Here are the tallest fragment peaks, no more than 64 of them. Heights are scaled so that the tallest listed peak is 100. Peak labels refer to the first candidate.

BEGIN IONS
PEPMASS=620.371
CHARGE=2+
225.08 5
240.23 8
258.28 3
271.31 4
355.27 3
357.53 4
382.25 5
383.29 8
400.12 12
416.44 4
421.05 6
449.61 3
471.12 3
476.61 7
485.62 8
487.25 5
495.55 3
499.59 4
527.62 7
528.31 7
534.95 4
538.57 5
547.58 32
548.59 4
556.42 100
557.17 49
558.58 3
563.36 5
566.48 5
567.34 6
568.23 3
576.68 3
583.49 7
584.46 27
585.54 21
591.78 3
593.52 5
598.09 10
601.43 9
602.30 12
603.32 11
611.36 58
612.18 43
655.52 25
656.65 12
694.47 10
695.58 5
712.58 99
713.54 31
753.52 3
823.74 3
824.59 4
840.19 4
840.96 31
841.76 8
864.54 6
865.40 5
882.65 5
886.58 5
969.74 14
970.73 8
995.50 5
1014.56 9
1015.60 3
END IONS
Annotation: y7 = 712.58; precursor-18(2+) = 611.36; b11(2+) = 547.58; y7 iso1 = 713.54; y8 = 840.96; y6 = 655.52; y9 = 969.74; b4 = 400.12; y6 iso1 = 656.65; y8 iso1 = 841.76; y9 iso1 = 970.73; b4-17 = 383.29; b5 = 528.31; b6-18 = 567.34; b4-18 = 382.25; b9 = 824.59; b3 = 271.31; y3 = 416.44; b8 = 753.52; y5 = 558.58
Sequence: (cam)-GGVEKGPAALRK (tentative, 60%)

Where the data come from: The sample was sourced from Mus musculus. Proteins were digested with trypsin. MS/MS acquired on LTQ Orbitrap. The fragment scans are low resolution (about ±0.5 m/z).